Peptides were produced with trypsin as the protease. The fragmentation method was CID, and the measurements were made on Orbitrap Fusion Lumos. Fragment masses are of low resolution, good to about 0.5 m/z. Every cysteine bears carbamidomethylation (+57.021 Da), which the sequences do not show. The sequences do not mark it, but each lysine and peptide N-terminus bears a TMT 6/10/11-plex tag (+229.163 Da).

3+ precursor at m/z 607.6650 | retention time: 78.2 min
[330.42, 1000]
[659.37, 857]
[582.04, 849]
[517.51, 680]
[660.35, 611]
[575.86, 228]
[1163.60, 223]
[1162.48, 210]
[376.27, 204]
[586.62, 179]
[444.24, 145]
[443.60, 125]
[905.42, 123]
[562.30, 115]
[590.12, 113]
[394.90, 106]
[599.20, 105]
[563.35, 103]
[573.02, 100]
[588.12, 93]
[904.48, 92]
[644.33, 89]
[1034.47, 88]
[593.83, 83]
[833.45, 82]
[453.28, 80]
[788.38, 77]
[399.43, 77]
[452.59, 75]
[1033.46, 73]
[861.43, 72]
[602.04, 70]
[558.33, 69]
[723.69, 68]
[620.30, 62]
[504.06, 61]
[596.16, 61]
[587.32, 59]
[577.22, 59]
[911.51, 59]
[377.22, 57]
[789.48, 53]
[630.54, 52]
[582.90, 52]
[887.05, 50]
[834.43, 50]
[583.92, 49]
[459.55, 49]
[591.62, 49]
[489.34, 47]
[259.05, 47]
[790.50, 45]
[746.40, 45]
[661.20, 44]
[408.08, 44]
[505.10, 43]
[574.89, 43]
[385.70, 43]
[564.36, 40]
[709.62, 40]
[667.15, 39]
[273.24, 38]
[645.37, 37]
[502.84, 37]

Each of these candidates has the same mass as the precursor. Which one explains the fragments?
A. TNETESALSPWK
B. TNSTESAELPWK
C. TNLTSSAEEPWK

Answer: C (TNLTSSAEEPWK). In terms of matched b and y ions, the counts are 6 for A, 6 for B and 14 for C.

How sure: almost certain
Fragment assignments:
m/z 330.42: y(3)^2 or b(4)^2
m/z 376.27: y(1)
m/z 377.22: y(1) M+1
m/z 394.90: y(4)^2
m/z 444.24: b(7)-18^2 or b(7)-17^2
m/z 517.51: b(8)^2
m/z 558.33: b(3)
m/z 562.30: y(2)
m/z 573.02: b(9)-18^2 or y(8)-18^2
m/z 582.04: y(8)^2 or b(9)^2
m/z 659.37: y(3) or b(4)
m/z 746.40: b(5)
m/z 788.38: y(4)
m/z 833.45: b(6)
m/z 834.43: b(6) M+1
m/z 904.48: b(7)
m/z 1033.46: b(8)
m/z 1162.48: y(8) or b(9)